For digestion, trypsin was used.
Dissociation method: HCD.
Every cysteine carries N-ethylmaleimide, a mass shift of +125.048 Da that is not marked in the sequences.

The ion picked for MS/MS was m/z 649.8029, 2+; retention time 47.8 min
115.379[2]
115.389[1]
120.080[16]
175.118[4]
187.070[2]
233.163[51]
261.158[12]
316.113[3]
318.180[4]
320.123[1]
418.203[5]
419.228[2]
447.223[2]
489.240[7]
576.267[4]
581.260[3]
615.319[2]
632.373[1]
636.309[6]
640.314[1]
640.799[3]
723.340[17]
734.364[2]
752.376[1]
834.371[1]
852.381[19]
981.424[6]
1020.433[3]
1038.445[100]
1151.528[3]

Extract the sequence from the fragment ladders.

Precursor m/z 649.8029, charge 2+, neutral mass 1297.591 Da.

y series read C-terminus first; origin at water plus a proton (19.018):
y1 175.118: +156.100 = R
y? 418.203: +243.085 = a gap that could be D + Q, or E + N, or G + W
y? 489.240: +71.037 = A
y? 636.309: +147.069 = F
y? 723.340: +87.031 = S
y? 852.381: +129.041 = E
y? 981.424: +129.043 = E
y? 1038.445: +57.021 = G
y? 1151.528: +113.083 = L/I
MH+ exceeds the last y ion by 147.07, corresponding to F

b fragments, read from the N-terminus, starting with one proton (1.007):
b2 261.158: +260.151 = a gap that could be F + L/I
b3 318.180: +57.022 = G
b4 447.223: +129.043 = E
b5 576.267: +129.044 = E

Sequence with mass gaps: FLGEESFA<gap 243.085>R. Mass does not tell L from I, so L stands for either.

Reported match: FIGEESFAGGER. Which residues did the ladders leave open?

GGE accounts for the 243.085 gap (calc. 243.086).
Its calculated mass is 1297.594 Da, and the precursor gives 1297.591.

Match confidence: confident
Peak labels: 120.080 = imm F, 175.118 = y1, 187.070 = int(GE), 233.163 = a2, 261.158 = b2, 316.113 = int(GEE), 318.180 = b3, 418.203 = y4, 419.228 = a4, 447.223 = b4, 489.240 = y5, 576.267 = b5, 636.309 = y6, 640.799 = precursor-H2O 2+, 723.340 = y7, 834.371 = y8-H2O, 852.381 = y8, 981.424 = y9, 1020.433 = y10-H2O, 1038.445 = y10, 1151.528 = y11